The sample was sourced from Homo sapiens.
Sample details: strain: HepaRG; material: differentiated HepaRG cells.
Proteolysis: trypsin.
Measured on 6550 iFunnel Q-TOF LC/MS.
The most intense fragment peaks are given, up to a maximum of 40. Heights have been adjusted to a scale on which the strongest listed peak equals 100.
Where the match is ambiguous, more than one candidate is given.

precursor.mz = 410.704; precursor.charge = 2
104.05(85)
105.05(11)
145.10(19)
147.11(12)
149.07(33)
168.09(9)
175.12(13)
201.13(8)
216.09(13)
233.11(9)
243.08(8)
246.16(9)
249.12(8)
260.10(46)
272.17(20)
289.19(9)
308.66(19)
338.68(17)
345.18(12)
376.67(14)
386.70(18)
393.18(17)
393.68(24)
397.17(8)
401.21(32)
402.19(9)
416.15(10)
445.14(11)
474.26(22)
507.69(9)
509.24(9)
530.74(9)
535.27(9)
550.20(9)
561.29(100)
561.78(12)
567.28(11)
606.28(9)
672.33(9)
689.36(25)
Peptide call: MQSDLAR (prob. 0.99)
PTMs: none
Molecular formula: C32H57N11O12S
Matched intensity: 49%
Bonds covered: 5 of 6
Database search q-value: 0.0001
Protein match: Periplakin (PPL, O60437)
Location: 52-58
Species: Homo sapiens
Peaks accounted for:
175.12	y1
246.16	y2
474.26	y4
561.29	y5
689.36	y6
345.18	y6++
260.10	b2
672.33	y6-NH3
243.08	b2-NH3
445.14	b4-NH3
402.19	p-NH3++
216.09	int(QS)
104.05	imm(M)